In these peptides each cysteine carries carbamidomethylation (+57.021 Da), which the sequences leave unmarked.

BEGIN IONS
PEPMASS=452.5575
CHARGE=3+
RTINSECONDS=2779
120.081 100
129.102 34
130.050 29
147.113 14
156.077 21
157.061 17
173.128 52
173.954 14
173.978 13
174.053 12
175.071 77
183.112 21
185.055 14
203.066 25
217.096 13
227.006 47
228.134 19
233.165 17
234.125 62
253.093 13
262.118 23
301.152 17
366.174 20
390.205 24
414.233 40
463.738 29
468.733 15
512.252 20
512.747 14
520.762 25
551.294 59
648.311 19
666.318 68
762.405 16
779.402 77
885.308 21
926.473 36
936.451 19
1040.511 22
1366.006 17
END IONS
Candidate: DSINFLDHIN(-nh3)GK
Confidence: likely
Precursor neutral mass: 1354.651 Da
Peaks accounted for: immonium F at 120.081 | y7 at 779.402 | a2 at 175.071 | y6 at 666.318 | NF-CO internal at 234.125 | y5 at 551.294 | y4 at 414.233 | y8 at 926.473 | y1-H2O at 129.102 | y8 2+ at 463.738 | y9 2+ at 520.762 | b2 at 203.066 | y7 2+ at 390.205 | NF internal at 262.118 | y9 at 1040.511 | LDH internal at 366.174 | y9-NH3 2+ at 512.252 | y6-H2O at 648.311 | IN internal at 228.134 | y3 at 301.152 | b2-H2O at 185.055 | y1 at 147.113 | DH internal at 253.093

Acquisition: Sample organism: Homo sapiens. Digestion enzyme: trypsin. The fragmentation method was HCD, and the measurements were made on Orbitrap Exploris 480.